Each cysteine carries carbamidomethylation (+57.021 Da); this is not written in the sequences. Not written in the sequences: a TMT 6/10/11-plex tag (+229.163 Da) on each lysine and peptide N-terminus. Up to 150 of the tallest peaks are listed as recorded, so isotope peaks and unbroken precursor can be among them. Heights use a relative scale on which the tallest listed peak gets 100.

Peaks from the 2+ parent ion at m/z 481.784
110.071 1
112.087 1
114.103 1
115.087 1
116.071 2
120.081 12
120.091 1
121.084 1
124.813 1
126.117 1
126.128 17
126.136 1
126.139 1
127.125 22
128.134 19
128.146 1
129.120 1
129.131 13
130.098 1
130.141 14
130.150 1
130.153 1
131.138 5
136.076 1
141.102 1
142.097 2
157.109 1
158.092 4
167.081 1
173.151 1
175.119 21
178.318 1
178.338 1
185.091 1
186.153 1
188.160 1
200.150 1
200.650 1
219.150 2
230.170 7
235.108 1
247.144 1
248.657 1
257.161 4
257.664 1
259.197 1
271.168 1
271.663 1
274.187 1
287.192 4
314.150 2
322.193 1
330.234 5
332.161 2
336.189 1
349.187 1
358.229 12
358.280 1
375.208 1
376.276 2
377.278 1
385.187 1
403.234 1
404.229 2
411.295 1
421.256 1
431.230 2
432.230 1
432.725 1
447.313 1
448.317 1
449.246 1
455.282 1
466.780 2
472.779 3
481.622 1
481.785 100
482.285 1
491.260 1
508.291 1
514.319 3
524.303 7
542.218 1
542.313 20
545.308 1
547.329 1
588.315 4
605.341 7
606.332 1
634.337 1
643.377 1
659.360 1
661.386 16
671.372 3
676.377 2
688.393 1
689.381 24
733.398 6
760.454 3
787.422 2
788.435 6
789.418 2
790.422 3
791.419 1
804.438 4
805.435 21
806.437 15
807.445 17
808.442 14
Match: GAPSFVR
Confidence in the match: 99%
Mods: only the fixed ones | Formula: C41[13C]4H72N11[15N]O11 | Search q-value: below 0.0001 | Neutral mass: 961.553 Da | Order not fixed by the main ion series: none
Fragment annotation:
ion	m/z
y1	175.119
y2	274.187
y3	421.256
y4	508.291
y5	605.341
y6	676.377
b1	287.192
b2	358.229
b3	455.282
b4	542.313
b5	689.381
y1-H2O	157.109
y1-NH3	158.092
y2-NH3	257.161
y3-NH3	404.229
y4-NH3	491.260
y5-NH3	588.315
b4-H2O	524.303
b5-H2O	671.372
a1	259.197
a2	330.234
a4	514.319
a5	661.386
precursor-H2O(2+)	472.779
precursor(2+)	481.785
internal PS-H2O	167.081
internal PS	185.091
internal FV-CO	219.150
internal SF	235.108
internal FV	247.144
internal PSF-H2O	314.150
internal PSF	332.161
internal PSFV	431.230
R-NH3 immonium	112.087
F immonium	120.081
whole tag	230.170
reporter	126.117
reporter	126.128
reporter	126.136
reporter	127.125
reporter	128.134
reporter	129.131
reporter	130.141
reporter	131.138
F immonium isotope	121.084
internal PSFV isotope	432.230
precursor(2+) isotope	482.285

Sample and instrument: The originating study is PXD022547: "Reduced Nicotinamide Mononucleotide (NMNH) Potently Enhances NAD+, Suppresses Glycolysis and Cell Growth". The sample is from Homo sapiens. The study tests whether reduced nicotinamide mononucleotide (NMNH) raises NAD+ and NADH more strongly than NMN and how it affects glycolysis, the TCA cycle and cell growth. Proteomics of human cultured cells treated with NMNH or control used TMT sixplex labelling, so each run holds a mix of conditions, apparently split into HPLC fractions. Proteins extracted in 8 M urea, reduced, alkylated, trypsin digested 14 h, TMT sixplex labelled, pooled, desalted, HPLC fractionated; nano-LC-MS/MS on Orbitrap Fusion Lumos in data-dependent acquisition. Sample conditions: material: cultured cells. The digest was prepared with trypsin. Fragment spectra were generated by HCD and measured on Orbitrap Fusion Lumos.